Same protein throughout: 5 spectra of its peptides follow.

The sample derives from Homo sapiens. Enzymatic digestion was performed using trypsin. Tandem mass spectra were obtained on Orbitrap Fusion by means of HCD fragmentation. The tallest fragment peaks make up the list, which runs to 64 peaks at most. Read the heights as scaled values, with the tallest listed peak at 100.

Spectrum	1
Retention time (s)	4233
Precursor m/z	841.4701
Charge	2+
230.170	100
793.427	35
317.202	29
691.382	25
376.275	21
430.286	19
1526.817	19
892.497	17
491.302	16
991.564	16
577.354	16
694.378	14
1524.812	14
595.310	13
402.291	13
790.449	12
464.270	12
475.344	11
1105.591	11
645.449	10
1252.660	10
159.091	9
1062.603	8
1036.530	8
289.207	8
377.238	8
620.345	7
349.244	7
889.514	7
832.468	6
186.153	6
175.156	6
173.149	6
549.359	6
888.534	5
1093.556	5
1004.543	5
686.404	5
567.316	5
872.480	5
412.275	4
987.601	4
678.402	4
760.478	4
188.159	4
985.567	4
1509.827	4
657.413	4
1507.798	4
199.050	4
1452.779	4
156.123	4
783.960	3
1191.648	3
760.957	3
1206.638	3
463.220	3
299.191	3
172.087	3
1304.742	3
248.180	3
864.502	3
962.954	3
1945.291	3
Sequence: [TMT6plex]-SLFTDVVAEK[TMT6plex]D
Confidence in the match: very high, 99%
Peak labels:
230.170: intact tag
289.207: a1
317.202: b1
402.291: a2
412.275: b2-18
430.286: b2
463.220: int. FTDV
491.302: y2
549.359: a3
577.354: b3
620.345: y3
657.413: int. VAEK[TMT6plex]
678.402: b4
691.382: y4
790.449: y5
793.427: b5
832.468: p-18(2+)
864.502: a6
889.514: y6
892.497: b6
991.564: b7
1004.543: y7
1062.603: b8
1105.591: y8
1191.648: b9
1252.660: y9

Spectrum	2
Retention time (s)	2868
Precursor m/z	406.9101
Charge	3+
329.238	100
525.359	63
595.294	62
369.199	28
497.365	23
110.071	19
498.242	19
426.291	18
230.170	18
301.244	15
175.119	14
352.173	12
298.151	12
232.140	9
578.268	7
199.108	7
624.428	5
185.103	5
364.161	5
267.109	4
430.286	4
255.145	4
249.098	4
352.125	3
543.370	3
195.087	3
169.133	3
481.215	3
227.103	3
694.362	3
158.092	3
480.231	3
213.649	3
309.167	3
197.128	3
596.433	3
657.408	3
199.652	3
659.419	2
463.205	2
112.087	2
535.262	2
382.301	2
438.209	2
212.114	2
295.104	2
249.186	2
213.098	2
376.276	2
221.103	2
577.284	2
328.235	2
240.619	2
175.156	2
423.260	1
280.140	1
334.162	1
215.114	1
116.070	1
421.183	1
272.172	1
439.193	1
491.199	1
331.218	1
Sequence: [TMT6plex]-VPVVPEHGR
Confidence in the match: very high, 99%
Peak labels:
110.071: immonium H
112.087: immonium R-17
158.092: y1-17
169.133: int. PV-28
175.119: y1
185.103: y3(2+)
195.087: int. HG
197.128: int. PV
199.108: int. PE-28
215.114: y2-17
227.103: int. PE
230.170: intact tag
232.140: y2
240.619: y4-18(2+)
249.098: int. EH-18
267.109: int. EH
298.151: y5(2+)
301.244: a1
329.238: b1
352.173: y3-17
364.161: int. PEH
369.199: y3
421.183: int. PEHG
426.291: b2
480.231: y4-18
481.215: y4-17
497.365: a3
498.242: y4
525.359: b3
577.284: y5-18
578.268: y5-17
595.294: y5
596.433: a4
624.428: b4
694.362: y6

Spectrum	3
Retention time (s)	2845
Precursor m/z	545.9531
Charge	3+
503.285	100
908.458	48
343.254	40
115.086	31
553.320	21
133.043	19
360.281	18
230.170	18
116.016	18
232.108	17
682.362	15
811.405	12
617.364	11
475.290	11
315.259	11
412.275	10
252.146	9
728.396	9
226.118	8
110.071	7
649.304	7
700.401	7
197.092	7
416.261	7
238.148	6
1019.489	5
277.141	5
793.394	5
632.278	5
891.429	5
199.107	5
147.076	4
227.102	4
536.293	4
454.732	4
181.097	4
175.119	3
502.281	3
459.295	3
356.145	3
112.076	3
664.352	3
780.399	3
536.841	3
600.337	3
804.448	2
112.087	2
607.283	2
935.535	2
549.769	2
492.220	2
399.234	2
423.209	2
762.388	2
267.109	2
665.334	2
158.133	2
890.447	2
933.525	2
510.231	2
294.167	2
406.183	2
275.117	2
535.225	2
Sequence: [TMT6plex]-IC[Carbamidomethyl]PQPEEHRIQ
Confidence in the match: very high, 99%
Peak labels:
110.071: immonium H
112.087: immonium R-17
133.043: immonium C(cam)
147.076: y1
199.107: int. PE-28
226.118: int. PQ
227.102: int. PE
230.170: intact tag
267.109: int. EH
294.167: int. HR
315.259: a1
343.254: b1
356.145: int. PEE
399.234: y3-17
416.261: y3
423.209: int. EHR
454.732: y7(2+)
475.290: a2
503.285: b2
536.293: y4-17
553.320: y4
600.337: b3
649.304: int. PEEHR
664.352: y5-18
665.334: y5-17
682.362: y5
700.401: a4
728.396: b4
762.388: int. PEEHRI
793.394: y6-18
811.405: y6
890.447: y7-18
891.429: y7-17
908.458: y7
1019.489: y8-17

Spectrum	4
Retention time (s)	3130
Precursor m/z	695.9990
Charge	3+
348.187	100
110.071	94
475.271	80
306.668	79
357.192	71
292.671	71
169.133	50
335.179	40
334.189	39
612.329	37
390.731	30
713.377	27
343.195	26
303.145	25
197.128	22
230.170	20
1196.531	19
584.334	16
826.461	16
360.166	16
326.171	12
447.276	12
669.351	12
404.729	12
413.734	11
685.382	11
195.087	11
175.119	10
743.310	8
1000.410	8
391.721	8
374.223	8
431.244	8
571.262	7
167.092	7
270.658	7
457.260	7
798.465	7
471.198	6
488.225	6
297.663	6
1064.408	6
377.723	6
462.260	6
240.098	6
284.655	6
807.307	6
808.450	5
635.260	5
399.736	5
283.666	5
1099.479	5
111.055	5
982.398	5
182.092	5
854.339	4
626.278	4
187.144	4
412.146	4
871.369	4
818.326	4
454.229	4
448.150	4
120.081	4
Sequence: [TMT6plex]-SGTHTLPVEQGDM[Oxidation]QGHF
Confidence in the match: very high, 99%
Peak labels:
110.071: immonium H
120.081: immonium F
167.092: int. GH-28
169.133: int. PV-28
195.087: int. GH
197.128: int. PV
230.170: intact tag
297.663: b4-18(2+)
303.145: y2
306.668: b4(2+)
326.171: int. PVE
348.187: b5-18(2+)
357.192: b5(2+)
360.166: y3
374.223: b2
404.729: b6-18(2+)
413.734: b6(2+)
447.276: a3
448.150: int. QGDM[Oxidation]
454.229: int. PVEQ
457.260: b3-18
462.260: b7(2+)
471.198: y4-17
475.271: b3
488.225: y4
571.262: y5-64
584.334: a4
612.329: b4
626.278: int. PVEQGD
635.260: y5
685.382: a5
713.377: b5
743.310: y7-64
798.465: a6
807.307: y7
808.450: b6-18
826.461: b6
871.369: y8-64
1000.410: y9-64
1064.408: y9
1099.479: y10-64
1196.531: y11-64

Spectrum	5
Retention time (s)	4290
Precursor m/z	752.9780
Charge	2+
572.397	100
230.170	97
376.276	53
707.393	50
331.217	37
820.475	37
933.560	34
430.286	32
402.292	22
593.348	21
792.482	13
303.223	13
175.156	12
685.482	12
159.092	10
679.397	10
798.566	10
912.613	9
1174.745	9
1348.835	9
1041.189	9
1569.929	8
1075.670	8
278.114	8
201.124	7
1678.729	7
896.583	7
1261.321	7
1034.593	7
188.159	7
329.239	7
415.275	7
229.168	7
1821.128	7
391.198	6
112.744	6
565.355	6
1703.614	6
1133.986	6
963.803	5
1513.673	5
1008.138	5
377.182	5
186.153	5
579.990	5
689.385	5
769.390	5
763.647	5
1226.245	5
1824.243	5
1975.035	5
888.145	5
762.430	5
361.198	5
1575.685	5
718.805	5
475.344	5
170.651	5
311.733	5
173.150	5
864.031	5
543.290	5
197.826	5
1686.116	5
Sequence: [TMT6plex]-TVYNLLPVK[TMT6plex]
Confidence in the match: very high, 99%
Peak labels:
230.170: intact tag
278.114: int. YN
303.223: a1
331.217: b1
376.276: y1
377.182: int. VYN
391.198: int. YNL
402.292: a2
430.286: b2
475.344: y2
565.355: a3
572.397: y3
593.348: b3
679.397: a4
685.482: y4
689.385: b4-18
707.393: b4
792.482: a5
798.566: y5
820.475: b5
912.613: y6
933.560: b6
1075.670: y7
1174.745: y8

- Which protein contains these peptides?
  Alpha-2-macroglobulin (A2M, Q7SIH1, Bos taurus).